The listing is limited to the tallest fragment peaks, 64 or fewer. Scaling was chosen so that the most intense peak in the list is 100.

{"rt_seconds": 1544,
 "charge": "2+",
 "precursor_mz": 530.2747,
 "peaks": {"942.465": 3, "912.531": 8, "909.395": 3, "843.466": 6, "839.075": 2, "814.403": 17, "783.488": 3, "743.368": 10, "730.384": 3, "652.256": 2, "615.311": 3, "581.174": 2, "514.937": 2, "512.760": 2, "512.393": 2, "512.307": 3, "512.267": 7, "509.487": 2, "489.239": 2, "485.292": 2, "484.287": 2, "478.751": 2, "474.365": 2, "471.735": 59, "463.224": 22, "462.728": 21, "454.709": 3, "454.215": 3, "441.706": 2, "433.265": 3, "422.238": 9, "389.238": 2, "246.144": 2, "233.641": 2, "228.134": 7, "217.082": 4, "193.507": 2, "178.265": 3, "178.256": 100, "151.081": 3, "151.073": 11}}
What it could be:
#1 SEIERQAQV	firm, 99%
Modifications: none; Molecular formula: C43H74N14O17; Precursor error: -0.7 ppm; Matched intensity: 48%; Bonds covered: 6 of 8; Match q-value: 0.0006; Neutral mass: 1058.535 Da; Residues the ladder does not order: S1-E2, E4-R5
Explained peaks:
246.144: y2
730.384: y6
843.466: y7
422.238: y7++
217.082: b2
615.311: b5
743.368: b6
814.403: b7
942.465: b8
471.735: b8++
228.134: y2-H2O
462.728: b8-H2O++
463.224: b8-NH3++

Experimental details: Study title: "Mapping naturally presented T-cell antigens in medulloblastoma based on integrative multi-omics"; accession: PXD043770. Sample organism: Homo sapiens. Sample details: material: brain tumor tissue; clinical group: medulloblastoma; extract: HLA class I immunoprecipitation (W6/32). Digestion enzyme: none used. Acquisition: CID on Orbitrap Fusion Lumos.